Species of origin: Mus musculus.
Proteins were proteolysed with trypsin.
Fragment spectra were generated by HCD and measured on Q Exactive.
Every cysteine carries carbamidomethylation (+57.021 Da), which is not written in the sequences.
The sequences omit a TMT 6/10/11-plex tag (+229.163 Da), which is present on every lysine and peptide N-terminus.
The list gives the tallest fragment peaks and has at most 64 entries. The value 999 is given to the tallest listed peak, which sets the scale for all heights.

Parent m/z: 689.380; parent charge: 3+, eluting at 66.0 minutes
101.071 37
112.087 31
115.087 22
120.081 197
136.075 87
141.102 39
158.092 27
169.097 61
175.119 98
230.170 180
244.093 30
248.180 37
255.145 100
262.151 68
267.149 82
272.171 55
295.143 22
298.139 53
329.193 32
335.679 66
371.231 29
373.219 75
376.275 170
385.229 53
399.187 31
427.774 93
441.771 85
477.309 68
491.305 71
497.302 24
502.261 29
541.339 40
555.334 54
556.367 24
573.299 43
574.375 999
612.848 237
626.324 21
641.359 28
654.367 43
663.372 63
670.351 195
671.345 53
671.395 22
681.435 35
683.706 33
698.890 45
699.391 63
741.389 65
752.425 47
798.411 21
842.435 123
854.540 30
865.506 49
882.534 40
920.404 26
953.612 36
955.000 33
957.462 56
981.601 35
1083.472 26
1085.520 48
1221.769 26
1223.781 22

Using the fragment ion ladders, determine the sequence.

Precursor m/z 689.380 at 3+ works out to 2065.118 Da neutral mass.

The y-ion series, read from the C-terminus, with a start of 19.018 (water plus a proton):
y1 175.119: +156.101 = R
y2 272.171: +97.052 = P
y3 373.219: +101.048 = T
y4 502.261: +129.042 = E
y5 573.299: +71.038 = A
y6 670.351: +97.052 = P
y7 741.389: +71.038 = A
y8 842.435: +101.046 = T
y9 957.462: +115.027 = D
y10 1085.520: +128.058 = Q
Gap from the last y ion to MH+: 980.61 = a stretch that the mass alone does not identify

The b series goes from the N-terminus, and its starting value is a proton (1.007):
b? 882.534: +881.527 = a stretch that the mass alone does not identify
b? 981.601: +99.067 = V

These steps get as far as <881.527>VQDTAPAETPR, leaving the gaps open.

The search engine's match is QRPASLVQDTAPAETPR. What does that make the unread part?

Gap 881.527 -> (+229.16)-QRPASL (881.529)
The whole peptide comes to 2065.112 Da, against 2065.118 measured.

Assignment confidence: 99%
Ions assigned:
101.071  imm(Q)
112.087  imm(R-NH3)
158.092  y1-NH3
175.119  y1
230.170  intact tag
255.145  y2-NH3
272.171  y2
298.139  int(PAE)
335.679  y6++
371.231  int(ASLV)
373.219  y3
385.229  b5++
399.187  int(PAET)
441.771  b6++
491.305  b7++
497.302  b2-NH3
502.261  y4
555.334  b8++
573.299  y5
612.848  b9++
654.367  b10-H2O++
663.372  b10++
670.351  y6
683.706  prec-NH3+++
698.890  b11++
699.391  b11++ iso1
741.389  y7
752.425  b5-NH3
842.435  y8
854.540  a6
865.506  b6-NH3
882.534  b6
953.612  a7
957.462  y9
981.601  b7
1085.520  y10